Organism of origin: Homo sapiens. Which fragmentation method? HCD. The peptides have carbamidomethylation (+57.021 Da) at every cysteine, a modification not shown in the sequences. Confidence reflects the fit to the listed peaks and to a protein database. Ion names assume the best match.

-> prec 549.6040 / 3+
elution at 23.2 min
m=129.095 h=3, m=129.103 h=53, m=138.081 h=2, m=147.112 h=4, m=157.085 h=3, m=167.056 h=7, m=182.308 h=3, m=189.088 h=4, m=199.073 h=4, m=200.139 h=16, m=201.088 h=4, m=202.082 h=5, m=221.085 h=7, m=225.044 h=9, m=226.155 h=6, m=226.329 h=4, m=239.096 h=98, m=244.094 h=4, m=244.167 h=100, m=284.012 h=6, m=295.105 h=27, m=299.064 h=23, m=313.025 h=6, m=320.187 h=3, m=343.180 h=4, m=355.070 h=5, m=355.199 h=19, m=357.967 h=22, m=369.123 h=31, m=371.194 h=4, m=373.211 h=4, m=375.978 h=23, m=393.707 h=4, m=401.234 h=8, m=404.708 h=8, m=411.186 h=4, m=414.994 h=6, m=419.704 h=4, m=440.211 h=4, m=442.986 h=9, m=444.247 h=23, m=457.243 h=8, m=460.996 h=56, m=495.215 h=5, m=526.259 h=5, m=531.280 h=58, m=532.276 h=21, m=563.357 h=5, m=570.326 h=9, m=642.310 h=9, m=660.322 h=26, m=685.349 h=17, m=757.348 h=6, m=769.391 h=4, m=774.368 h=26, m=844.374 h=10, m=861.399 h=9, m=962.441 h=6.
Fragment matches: 129.103 [y1-H2O] | 147.112 [y1] | 189.088 [int(TS)] | 200.139 [b2] | 201.088 [int(AE)] | 202.082 [int(SN)] | 226.155 [y2-H2O] | 244.094 [int(NE)] | 244.167 [y2] | 343.180 [b6++] | 355.199 [y3-H2O] | 371.194 [int(EQL)] | 373.211 [y3] | 393.707 [b7++] | 440.211 [b4-NH3] | 444.247 [y4] | 457.243 [b4] | 531.280 [y5] | 570.326 [b5] | 642.310 [y6-H2O] | 660.322 [y6] | 685.349 [b6] | 757.348 [y7-NH3] | 774.368 [y7] | 844.374 [y8-NH3] | 861.399 [y8] | 962.441 [y9]
Top hit: AKEQLDTSNESAEPK
Certainty: high
PTMs: none | Elemental formula: C67H111N19O29 | Theoretical neutral mass: 1645.7795 Da | Precursor mass error: +6.5 ppm | Precursor neutral mass: 1645.790 Da